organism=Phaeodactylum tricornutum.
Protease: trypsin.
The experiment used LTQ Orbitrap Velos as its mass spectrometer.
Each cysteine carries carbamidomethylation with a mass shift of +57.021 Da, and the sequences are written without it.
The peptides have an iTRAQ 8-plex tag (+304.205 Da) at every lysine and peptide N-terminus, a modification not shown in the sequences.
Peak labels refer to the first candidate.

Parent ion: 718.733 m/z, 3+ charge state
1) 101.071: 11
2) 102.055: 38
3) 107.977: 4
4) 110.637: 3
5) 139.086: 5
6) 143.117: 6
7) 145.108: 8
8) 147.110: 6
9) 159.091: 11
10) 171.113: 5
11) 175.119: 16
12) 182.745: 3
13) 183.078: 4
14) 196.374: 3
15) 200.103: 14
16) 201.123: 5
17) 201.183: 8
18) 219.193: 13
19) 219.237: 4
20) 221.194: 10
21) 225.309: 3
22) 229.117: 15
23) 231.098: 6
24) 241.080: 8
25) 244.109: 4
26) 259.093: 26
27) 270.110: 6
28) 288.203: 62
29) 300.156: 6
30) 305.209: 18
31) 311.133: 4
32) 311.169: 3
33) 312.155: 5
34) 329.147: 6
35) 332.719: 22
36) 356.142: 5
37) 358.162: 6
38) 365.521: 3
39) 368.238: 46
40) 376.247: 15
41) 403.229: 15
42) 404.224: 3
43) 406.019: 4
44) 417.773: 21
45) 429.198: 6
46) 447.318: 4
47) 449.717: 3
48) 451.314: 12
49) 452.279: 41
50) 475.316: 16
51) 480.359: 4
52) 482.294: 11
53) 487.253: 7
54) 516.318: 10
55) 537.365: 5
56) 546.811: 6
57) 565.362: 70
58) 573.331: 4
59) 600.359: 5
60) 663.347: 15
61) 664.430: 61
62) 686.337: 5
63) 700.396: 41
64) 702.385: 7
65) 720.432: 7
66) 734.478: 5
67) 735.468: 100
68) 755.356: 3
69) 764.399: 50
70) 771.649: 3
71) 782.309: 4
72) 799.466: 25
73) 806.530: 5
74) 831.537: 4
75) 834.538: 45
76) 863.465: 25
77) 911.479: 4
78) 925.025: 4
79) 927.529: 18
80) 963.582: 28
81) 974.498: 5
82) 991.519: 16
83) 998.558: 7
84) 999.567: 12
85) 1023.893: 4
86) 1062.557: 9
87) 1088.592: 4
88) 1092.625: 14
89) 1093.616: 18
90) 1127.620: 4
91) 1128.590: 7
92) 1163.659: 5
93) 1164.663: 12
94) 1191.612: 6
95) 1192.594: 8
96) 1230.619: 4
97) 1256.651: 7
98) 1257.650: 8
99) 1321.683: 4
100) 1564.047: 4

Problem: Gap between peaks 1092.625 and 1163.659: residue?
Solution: The match is alanine (A): gap 71.034, residue mass 71.037.

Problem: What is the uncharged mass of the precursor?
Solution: 2153.177 Da = 3 × (m/z − 1.00728).

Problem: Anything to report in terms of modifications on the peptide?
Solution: Yes (oxidation on M12).

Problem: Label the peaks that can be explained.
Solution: immonium Q at 101.071, immonium E at 102.055, internal-VA-CO at 143.117, internal-VA at 171.113, y1 at 175.119, internal-AQ at 200.103, internal-VT at 201.123, internal-VE at 229.117, internal-EE-CO at 231.098, internal-EE-H2O at 241.080, internal-EE at 259.093, y2 at 288.203, internal-AVE at 300.156, internal-EAQ-H2O at 311.133, internal-EAQ at 329.147, internal-VEE at 358.162, y3 at 403.229, internal-AVEE at 429.198, b1 at 452.279, y8-H2O²⁺ at 487.253, y4 at 516.318, a2 at 537.365, b2 at 565.362, y5 at 663.347, b3 at 664.430, y6-CH4SO at 700.396, b4 at 735.468, y6 at 764.399, y7-CH4SO at 799.466, b5 at 834.538, y7 at 863.465, y8-CH4SO at 927.529, b6 at 963.582, y8-NH3 at 974.498, y8 at 991.519, y9-CH4SO at 998.558, y9 at 1062.557, b7 at 1092.625, b8 at 1163.659, y10 at 1191.612, y11-CH4SO at 1256.651, y11-CH4SO isotope at 1257.650

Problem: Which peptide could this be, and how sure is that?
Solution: FIVAVEEAQVTM(ox)IDLR (99%)

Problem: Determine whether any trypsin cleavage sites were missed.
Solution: Missed cleavages: none.

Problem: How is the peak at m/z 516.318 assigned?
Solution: You are looking at y4 at m/z 516.318, which corresponds to the last 4 residues (IDLR), charge 1+.

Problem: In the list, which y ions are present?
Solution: y1, y2, y3, y4, y5, y6, y7, y8, y9 and y10.

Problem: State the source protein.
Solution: Clathrin heavy chain linker core motif domain-containing protein (PTTT1_LOCUS16091, A0A8J9S407), residues 23 to 38.